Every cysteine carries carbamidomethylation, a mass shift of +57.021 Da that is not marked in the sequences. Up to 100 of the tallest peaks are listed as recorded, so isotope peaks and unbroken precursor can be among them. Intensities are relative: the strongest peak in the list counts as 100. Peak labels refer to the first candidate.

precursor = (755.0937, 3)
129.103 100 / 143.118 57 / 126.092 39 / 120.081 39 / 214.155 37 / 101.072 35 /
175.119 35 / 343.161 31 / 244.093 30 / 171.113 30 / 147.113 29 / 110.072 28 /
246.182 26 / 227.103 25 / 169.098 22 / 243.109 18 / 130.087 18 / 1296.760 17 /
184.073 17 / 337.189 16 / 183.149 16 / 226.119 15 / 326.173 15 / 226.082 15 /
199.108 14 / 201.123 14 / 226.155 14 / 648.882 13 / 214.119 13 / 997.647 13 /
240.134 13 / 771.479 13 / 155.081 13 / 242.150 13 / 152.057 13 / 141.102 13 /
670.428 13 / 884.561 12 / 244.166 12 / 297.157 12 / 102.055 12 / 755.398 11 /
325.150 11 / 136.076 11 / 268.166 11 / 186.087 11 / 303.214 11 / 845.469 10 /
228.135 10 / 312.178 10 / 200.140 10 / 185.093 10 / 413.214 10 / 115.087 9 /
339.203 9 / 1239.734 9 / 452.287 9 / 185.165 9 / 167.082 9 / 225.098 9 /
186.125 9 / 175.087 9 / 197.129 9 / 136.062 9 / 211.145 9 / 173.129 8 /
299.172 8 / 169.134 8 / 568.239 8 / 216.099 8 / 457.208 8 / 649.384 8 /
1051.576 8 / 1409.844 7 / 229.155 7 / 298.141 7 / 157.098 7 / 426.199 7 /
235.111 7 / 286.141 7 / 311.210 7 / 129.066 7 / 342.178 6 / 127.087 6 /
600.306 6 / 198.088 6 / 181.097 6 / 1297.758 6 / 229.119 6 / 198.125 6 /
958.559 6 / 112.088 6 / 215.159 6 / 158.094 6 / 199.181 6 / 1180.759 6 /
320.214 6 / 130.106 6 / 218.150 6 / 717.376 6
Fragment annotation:
- 147.113: y1
- 246.182: y2
- 717.376: y6
- 845.469: y7
- 958.559: y8
- 1239.734: y11
- 1296.760: y12
- 648.882: y12 2+
- 1409.844: y13
- 171.113: b2
- 299.172: b3
- 413.214: b4
- 129.103: y1-H2O
- 130.087: y1-NH3
- 229.155: y2-NH3
- 143.118: a2
- 101.072: immonium Q
- 102.055: immonium E
- 130.106: y1-H2O iso1
- 649.384: y12 2+ iso1
- 1297.758: y12 iso1
Interpretation: AVQNVNEVIGPALIKENIDVK (99%)
Modified residues: none
Molecular formula: C100H171N27O32
Monoisotopic mass: 2262.2583 Da
Mass error: +0.4 ppm
Intensity explained: 30%
Bonds covered: 11 of 20
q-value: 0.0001
Organism: Neurospora crassa
Neutral mass: 2262.259 Da
Order not fixed by the main ion series: A1-V2, V5-V8, P11-L13, E16-D19

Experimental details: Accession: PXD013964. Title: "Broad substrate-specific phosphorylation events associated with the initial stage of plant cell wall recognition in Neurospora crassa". The sample was prepared from Neurospora crassa. Sample conditions: strain: FGSC 2489; genotype: wild type; medium: Vogel's salts, pre-grown on 2% sucrose; treatment: cellobiose; dose: 0.5%; time: 2 minute; extract: IMAC phosphopeptide enrichment. The proteins had been digested by trypsin. Analysis was carried out on Q Exactive.